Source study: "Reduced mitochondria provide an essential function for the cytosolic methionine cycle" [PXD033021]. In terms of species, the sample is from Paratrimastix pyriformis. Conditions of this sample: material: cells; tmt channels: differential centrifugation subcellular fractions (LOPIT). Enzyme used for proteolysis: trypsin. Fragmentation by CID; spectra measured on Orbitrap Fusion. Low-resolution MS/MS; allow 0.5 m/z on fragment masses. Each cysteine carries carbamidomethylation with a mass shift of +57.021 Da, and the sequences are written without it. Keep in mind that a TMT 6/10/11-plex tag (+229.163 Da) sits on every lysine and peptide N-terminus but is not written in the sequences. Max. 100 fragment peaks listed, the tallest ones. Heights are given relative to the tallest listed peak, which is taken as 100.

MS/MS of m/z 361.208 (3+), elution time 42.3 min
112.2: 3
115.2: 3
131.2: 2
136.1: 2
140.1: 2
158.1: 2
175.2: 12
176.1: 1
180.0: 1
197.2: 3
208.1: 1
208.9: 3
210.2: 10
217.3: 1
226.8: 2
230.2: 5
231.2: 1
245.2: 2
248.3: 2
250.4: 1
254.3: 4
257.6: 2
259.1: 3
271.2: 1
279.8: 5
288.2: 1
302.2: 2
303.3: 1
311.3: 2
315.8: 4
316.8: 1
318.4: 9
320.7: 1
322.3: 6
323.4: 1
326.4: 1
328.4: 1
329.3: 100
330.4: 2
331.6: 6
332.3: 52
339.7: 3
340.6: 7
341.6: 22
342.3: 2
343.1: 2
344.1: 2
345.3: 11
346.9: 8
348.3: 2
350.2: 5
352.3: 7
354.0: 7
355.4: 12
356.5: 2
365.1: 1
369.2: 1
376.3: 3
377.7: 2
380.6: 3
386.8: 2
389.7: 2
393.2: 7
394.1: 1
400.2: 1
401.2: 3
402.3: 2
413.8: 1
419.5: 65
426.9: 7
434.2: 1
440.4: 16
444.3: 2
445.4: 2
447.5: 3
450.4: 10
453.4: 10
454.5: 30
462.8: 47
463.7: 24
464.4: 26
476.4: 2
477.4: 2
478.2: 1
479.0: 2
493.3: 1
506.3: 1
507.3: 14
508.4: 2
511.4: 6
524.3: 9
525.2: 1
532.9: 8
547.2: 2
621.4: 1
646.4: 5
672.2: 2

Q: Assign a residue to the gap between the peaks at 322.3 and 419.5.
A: The match is proline (P): gap 97.2, residue mass 97.1.

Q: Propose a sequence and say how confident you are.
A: YGGRPFR, 99%

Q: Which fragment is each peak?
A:
175.2: y1
322.3: y2
419.5: y3
210.2: y3++
345.3: y6++
393.2: b1
450.4: b2
507.3: b3
332.3: b4++
454.5: b6++
355.4: parent-H2O+++
394.1: b1 isotope
508.4: b3 isotope

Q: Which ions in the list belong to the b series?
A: b1, b2, b3, b4 and b6.